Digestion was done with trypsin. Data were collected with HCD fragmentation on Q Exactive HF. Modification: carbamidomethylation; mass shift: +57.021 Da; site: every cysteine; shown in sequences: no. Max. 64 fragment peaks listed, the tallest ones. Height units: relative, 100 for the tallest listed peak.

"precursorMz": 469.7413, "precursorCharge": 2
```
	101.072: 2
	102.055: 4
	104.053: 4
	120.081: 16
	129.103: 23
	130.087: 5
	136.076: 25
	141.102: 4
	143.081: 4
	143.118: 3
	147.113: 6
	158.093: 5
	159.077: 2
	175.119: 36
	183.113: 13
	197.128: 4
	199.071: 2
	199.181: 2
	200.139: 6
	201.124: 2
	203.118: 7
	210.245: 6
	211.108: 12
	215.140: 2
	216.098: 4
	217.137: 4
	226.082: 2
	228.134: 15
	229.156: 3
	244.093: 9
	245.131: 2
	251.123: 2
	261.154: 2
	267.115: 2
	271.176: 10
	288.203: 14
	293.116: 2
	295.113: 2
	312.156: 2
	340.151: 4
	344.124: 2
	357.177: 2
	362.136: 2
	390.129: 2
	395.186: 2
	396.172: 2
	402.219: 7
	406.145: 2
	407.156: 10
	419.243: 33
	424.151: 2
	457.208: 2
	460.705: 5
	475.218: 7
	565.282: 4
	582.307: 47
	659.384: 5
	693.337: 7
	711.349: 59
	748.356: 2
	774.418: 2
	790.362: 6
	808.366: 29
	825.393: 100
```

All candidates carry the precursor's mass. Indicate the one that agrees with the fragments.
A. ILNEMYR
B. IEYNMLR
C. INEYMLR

Answer: C
How many b and y ions does each candidate match? 2 for A, 4 for B and 8 for C.

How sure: very high, 99%
Interpreted peaks: y(1) (175.119); y(2) (288.203); y(3) (419.243); y(4) (582.307); y(5) (711.349); y(6) (825.393); b(2) (228.134); b(3) (357.177); y(1)-NH3 (158.093); y(2)-NH3 (271.176); y(3)-NH3 (402.219); y(4)-NH3 (565.282); y(5)-H2O (693.337); y(6)-NH3 (808.366); b(2)-NH3 (211.108); b(3)-NH3 (340.151); a(2) (200.139); NE-CO internal (216.098); ML-CO internal (217.137); NE-H2O internal (226.082); NE internal (244.093); ML internal (245.131); YM-CO internal (267.115); EY internal (293.116); YM internal (295.113); EYM-H2O internal (406.145); NEY internal (407.156); EYM internal (424.151); Imm-E (102.055); Imm-M (104.053); Imm-Y (136.076)